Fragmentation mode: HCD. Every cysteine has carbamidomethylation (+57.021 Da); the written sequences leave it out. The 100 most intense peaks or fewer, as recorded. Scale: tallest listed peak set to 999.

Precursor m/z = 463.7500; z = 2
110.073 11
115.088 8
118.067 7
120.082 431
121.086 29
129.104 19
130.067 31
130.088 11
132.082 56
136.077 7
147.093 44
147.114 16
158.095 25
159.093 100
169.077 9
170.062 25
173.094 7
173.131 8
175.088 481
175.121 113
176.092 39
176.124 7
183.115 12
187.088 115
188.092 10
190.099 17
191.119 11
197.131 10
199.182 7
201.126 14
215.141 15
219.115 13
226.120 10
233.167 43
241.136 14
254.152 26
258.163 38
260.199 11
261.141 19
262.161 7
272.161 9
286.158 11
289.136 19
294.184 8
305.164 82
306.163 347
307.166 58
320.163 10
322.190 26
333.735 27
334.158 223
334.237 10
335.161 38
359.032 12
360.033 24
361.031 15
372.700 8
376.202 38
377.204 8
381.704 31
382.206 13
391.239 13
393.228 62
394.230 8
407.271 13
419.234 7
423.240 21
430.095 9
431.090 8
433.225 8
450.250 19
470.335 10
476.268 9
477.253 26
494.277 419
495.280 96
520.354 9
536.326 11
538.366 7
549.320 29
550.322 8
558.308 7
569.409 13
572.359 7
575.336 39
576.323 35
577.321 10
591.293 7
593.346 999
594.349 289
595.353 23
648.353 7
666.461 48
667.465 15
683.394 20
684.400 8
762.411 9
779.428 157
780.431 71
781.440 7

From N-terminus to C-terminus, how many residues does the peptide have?
Residues: 7.

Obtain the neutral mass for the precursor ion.
925.485 Da, where the mass equals 2 times (m/z − 1.00728).

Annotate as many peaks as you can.
| m/z | ion |
|---|---|
| 175.121 | y1 |
| 322.190 | y2 |
| 393.228 | y3 |
| 494.277 | y4 |
| 593.346 | y5 |
| 779.428 | y6 |
| 334.158 | b2 |
| 433.225 | b3 |
| 158.095 | y1-NH3 |
| 305.164 | y2-NH3 |
| 376.202 | y3-NH3 |
| 476.268 | y4-H2O |
| 477.253 | y4-NH3 |
| 575.336 | y5-H2O |
| 576.323 | y5-NH3 |
| 381.704 | y6-NH3^2 |
| 306.163 | a2 |
| 173.094 | internal-TA |
| 173.131 | internal-VT-CO |
| 183.115 | internal-VT-H2O |
| 191.119 | internal-AF-CO |
| 201.126 | internal-VT |
| 219.115 | internal-AF |
| 254.152 | internal-VTA-H2O |
| 258.163 | internal-WV-CO |
| 272.161 | internal-VTA |
| 286.158 | internal-WV |
| 320.163 | internal-TAF |
| 419.234 | internal-VTAF |
| 120.082 | imm. F |
| 159.093 | imm. W |
| 121.086 | imm. F iso1 |
| 176.124 | y1 iso1 |
| 307.166 | a2 iso1 |
| 335.161 | b2 iso1 |
| 377.204 | y3-NH3 iso1 |
| 382.206 | y6-NH3^2 iso1 |
| 394.230 | y3 iso1 |
| 495.280 | y4 iso1 |
| 577.321 | y5-NH3 iso1 |
| 594.349 | y5 iso1 |
| 595.353 | y5 iso2 |
| 780.431 | y6 iso1 |
| 781.440 | y6 iso2 |

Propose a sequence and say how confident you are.
FWVTAFR
Estimated probability: 0.99
Runners-up: none

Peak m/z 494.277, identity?
For m/z 494.277, the assignment is y4: the last 4 residues (TAFR), charge 1+.

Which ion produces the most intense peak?
The ion observed at m/z 593.346 is y5. It represents the last 5 residues (VTAFR), charge 1+.